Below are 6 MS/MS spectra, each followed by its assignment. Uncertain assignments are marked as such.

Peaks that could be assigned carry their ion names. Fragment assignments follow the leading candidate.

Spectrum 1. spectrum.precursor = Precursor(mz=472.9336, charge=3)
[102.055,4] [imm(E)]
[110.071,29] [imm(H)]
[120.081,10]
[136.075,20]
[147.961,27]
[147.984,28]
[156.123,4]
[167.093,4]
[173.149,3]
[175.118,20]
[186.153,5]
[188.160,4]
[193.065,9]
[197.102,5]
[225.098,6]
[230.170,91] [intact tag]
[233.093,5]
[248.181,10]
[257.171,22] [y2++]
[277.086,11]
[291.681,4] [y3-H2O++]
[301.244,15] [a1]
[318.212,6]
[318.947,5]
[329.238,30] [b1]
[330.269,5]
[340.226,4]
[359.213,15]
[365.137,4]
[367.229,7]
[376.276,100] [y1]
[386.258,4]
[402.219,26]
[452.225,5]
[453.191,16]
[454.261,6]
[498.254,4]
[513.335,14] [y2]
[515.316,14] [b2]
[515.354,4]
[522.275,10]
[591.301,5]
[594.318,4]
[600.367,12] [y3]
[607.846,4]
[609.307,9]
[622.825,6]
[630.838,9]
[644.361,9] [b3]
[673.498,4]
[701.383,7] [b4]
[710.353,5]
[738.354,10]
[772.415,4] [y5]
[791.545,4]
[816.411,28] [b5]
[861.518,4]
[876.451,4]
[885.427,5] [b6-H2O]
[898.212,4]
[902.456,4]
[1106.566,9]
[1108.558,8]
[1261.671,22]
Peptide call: (tmt)-VWEGDSHK(tmt) as its M+1 isotope (0.90)
Explained intensity: 49%; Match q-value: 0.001; Measured neutral mass: 1415.779 Da (M+1 peak)

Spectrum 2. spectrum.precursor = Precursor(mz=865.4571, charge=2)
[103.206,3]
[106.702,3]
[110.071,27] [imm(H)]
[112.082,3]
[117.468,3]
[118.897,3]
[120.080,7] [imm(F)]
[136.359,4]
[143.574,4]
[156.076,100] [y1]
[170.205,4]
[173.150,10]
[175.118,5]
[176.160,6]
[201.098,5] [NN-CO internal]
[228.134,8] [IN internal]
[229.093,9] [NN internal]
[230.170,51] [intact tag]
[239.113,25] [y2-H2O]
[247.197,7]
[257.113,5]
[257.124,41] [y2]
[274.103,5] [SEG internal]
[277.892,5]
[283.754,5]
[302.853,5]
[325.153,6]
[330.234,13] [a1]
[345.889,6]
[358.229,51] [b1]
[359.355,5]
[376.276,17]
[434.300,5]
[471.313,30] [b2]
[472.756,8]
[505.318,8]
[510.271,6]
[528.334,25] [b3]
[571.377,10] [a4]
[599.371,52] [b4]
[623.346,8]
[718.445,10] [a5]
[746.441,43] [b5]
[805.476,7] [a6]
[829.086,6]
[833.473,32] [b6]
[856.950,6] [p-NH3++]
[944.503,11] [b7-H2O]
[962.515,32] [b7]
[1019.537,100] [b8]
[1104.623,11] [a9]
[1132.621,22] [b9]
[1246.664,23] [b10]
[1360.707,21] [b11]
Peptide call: (tmt)-QIGAFSEGINNLTH (0.99)
Explained intensity: 84%; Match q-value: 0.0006; Measured neutral mass: 1728.900 Da

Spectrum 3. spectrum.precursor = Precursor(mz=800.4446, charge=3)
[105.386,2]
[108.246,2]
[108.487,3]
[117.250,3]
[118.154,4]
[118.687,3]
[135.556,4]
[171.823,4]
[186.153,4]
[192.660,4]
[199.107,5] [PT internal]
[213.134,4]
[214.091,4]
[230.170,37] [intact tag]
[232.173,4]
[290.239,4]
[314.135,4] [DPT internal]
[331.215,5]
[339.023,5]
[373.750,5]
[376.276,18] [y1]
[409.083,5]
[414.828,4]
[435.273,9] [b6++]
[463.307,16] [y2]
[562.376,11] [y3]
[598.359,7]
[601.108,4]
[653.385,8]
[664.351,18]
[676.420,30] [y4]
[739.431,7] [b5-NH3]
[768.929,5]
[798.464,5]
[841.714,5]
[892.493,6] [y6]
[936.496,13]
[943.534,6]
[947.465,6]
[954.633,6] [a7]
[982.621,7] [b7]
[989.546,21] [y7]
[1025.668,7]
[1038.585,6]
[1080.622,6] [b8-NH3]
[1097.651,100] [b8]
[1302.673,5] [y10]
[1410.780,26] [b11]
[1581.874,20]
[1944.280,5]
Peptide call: (tmt)-SSRPVILDPTDPTN(deam)NVSK(tmt) (0.95)
Explained intensity: 62%; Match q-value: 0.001; Measured neutral mass: 2398.312 Da

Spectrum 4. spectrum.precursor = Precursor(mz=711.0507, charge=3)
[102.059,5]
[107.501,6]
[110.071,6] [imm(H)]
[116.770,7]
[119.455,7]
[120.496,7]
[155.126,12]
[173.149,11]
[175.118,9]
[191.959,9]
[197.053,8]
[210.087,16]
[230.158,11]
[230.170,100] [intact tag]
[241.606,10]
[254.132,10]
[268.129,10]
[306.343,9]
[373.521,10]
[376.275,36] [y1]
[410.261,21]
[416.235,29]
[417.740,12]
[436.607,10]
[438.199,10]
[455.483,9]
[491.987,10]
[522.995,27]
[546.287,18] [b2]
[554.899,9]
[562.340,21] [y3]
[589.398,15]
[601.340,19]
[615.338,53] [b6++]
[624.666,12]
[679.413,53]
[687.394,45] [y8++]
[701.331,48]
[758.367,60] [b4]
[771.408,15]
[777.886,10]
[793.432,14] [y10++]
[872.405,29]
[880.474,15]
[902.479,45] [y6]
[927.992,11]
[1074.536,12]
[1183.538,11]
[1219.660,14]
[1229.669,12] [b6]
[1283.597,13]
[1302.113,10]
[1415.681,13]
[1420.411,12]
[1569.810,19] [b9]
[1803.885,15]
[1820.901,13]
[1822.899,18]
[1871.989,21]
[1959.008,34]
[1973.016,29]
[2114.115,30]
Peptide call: (tmt)-YH(ox)PDK(tmt)NPNEGEK(tmt) (0.40) / another sequence or form (0.60)
Measured neutral mass: 2130.130 Da

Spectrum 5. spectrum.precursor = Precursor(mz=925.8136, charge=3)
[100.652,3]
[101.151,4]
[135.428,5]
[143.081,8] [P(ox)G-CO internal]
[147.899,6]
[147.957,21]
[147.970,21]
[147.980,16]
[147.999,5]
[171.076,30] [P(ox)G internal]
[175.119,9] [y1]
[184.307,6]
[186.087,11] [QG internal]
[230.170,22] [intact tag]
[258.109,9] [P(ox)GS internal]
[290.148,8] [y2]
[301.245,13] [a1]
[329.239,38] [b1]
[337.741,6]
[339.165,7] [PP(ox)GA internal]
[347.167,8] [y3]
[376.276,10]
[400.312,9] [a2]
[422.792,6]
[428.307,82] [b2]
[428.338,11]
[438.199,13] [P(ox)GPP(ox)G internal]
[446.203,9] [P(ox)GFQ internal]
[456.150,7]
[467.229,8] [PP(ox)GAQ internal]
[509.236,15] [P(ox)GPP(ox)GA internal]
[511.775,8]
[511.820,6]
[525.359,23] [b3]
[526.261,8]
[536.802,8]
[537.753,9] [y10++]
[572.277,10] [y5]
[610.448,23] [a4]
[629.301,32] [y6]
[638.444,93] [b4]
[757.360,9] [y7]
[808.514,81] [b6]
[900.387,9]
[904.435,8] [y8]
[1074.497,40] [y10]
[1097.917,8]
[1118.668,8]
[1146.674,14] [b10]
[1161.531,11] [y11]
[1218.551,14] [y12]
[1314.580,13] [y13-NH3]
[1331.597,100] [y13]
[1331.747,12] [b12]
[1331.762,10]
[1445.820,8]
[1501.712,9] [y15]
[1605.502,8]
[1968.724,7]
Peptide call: (tmt)-VVPLP(ox)GPP(ox)GAQGLP(ox)GSP(ox)GFQGPQGDR (0.70) / another sequence or form (0.30)
Measured neutral mass: 2774.419 Da

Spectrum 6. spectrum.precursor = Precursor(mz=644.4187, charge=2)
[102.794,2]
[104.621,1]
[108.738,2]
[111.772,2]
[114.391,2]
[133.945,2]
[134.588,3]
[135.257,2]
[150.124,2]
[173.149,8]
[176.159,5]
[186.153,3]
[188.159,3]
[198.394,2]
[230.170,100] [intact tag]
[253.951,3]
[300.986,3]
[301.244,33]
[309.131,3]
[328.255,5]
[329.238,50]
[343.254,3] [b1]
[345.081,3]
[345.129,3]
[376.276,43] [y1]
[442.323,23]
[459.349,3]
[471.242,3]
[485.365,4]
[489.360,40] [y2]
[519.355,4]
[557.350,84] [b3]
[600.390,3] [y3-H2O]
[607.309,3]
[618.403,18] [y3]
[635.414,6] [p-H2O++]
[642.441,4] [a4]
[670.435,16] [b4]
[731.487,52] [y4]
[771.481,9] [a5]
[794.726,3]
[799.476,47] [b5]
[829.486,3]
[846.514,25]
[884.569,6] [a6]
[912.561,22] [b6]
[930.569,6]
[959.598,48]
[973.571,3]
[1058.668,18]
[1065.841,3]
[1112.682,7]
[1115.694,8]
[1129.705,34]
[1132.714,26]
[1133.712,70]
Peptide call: (tmt)-LTP(ox)LEIK(tmt) (0.40) / (tmt)-LTP(ox)LELK(tmt) (0.10) / (tmt)-IIVDELK(tmt) (0.05) / another sequence or form (0.45)
Measured neutral mass: 1286.823 Da

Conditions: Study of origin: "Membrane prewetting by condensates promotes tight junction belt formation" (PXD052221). Material from Canis lupus familiaris was analysed. Proteins were subjected to digestion with trypsin. Data were collected on Orbitrap Fusion Lumos.